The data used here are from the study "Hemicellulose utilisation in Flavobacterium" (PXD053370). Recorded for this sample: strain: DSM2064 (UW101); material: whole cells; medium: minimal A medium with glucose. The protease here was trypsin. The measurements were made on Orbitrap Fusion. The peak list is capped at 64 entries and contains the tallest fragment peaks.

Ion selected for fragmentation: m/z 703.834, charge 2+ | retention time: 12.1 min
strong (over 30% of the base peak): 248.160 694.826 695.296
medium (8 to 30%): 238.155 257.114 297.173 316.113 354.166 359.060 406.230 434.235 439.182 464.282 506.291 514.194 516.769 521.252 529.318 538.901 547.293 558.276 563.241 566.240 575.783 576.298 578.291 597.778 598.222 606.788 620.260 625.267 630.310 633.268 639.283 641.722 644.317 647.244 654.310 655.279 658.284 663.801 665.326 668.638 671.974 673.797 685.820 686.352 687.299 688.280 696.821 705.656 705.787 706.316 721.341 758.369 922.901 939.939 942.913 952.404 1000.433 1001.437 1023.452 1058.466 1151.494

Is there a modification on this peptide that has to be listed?
Modifications to report: none.

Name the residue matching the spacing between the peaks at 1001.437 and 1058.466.
Subtraction gives 57.029, which matches the residue mass of glycine (G) (57.021).

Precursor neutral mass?
Taking the proton mass 1.00728 off the m/z and then multiplying by 2 gives 1405.653 Da.

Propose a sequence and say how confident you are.
  SRQWQAEDGTTK | 0.99

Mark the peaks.
y2 at 248.16 | AED internal at 316.11 | y4 at 406.23 | y5 at 521.25 | b4 at 558.28 | y6-NH3 at 633.27 | precursor-H2O 2+ at 694.83 | y7 at 721.34 | b8 at 1001.44 | b9 at 1058.47

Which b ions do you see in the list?
b4, b8 and b9.

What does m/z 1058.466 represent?
The m/z 1058.466 peak is b9, meaning the first 9 residues (SRQWQAEDG), charge 1+.